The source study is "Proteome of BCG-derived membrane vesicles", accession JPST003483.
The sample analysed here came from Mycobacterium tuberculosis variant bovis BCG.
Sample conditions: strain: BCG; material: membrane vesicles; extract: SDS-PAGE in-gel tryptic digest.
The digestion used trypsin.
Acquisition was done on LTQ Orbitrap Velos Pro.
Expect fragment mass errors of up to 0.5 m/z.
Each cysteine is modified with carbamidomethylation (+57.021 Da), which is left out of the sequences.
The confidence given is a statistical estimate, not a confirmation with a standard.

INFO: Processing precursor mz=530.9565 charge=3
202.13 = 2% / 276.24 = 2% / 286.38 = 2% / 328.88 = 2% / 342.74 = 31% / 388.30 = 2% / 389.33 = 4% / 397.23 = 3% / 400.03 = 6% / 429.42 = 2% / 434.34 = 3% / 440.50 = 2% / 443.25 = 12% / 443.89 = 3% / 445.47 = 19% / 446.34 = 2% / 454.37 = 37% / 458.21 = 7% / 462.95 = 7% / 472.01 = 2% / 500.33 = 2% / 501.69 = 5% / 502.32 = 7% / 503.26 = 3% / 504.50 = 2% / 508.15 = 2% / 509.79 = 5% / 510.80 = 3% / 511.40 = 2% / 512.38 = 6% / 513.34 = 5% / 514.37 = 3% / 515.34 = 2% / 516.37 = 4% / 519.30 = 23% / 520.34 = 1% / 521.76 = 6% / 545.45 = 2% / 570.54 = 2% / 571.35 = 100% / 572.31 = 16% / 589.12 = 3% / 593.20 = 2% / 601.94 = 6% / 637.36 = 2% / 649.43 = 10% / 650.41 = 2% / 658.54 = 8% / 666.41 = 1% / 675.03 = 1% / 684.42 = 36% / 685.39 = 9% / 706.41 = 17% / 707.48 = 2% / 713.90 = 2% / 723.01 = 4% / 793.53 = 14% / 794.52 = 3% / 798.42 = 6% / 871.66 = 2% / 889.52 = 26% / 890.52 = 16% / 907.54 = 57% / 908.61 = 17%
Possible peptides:
  M(ox)LT(-h2o)NLINSGFILEK [80%]
Identified fragments: 276.24 is y2; 389.33 is y3; 502.32 is y4; 649.43 is y5; 706.41 is y6; 793.53 is y7; 397.23 is y7^2+; 907.54 is y8; 454.37 is y8^2+; 458.21 is b4; 571.35 is b5; 684.42 is b6; 342.74 is b6^2+; 798.42 is b7; 443.25 is b8^2+; 545.45 is b10^2+; 601.94 is b11^2+; 658.54 is b12^2+; 388.30 is y7-18^2+; 889.52 is y8-18; 445.47 is y8-18^2+; 572.31 is b5 isotope; 650.41 is y5 isotope; 685.39 is b6 isotope; 707.48 is y6 isotope; 794.52 is y7 isotope; 890.52 is y8-18 isotope; 908.61 is y8 isotope